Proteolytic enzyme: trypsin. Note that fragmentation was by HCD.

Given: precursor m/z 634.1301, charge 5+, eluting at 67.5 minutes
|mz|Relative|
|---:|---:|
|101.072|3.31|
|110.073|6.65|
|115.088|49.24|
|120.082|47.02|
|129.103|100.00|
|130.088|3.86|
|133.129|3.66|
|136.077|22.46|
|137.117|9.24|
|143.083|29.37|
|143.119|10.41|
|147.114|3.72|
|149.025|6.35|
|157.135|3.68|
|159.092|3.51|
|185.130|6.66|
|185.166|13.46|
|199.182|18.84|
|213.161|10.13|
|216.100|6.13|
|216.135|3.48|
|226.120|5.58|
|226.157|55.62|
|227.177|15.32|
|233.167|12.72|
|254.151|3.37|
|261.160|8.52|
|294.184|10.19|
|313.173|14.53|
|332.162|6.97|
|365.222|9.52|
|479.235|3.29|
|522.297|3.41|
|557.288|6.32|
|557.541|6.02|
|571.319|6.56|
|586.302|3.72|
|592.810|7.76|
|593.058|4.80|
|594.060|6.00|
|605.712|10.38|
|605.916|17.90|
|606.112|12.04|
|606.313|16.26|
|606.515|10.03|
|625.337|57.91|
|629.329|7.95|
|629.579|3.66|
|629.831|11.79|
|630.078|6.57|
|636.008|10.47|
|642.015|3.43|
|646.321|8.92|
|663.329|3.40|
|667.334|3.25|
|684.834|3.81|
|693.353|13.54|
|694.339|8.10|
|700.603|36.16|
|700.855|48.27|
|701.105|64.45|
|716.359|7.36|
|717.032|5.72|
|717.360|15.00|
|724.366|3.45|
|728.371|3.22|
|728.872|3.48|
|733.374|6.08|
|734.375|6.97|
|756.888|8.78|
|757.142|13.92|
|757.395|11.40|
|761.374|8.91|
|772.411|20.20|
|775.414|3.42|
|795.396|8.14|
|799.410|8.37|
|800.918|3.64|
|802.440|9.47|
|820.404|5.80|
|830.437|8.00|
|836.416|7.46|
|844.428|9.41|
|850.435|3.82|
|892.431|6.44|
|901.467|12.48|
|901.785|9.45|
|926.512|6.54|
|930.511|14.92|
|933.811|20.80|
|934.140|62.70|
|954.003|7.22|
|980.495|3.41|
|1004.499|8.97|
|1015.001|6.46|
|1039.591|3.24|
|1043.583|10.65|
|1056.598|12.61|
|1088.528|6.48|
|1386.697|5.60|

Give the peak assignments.
129.103  y1-18
934.140  y23^3 isotope
625.337  y5
115.088  a2
120.082  immonium F
143.083  b2
136.077  immonium Y
933.811  y23^3
772.411  y6
605.916  y25^5 isotope
606.313  y25^5 3rd isotope
313.173  y5^2
693.353  y11^2
901.467  y22^3
606.112  y25^5 2nd isotope
757.395  y12^2
605.712  y25^5
294.184  y2
365.222  y3
761.374  b20^3
694.339  internal PPFQSH
332.162  internal PYA
734.375  b13^2
110.073  immonium H
130.088  y1-17
684.834  b12^2
147.114  y1
586.302  y24^5
800.918  y13^2
101.072  immonium Q
479.235  internal FPYA

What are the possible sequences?
AAPKPPFQSHFC(cam)VVSKPKDC(cam)IFPYAFK
Confidence in the match: near certain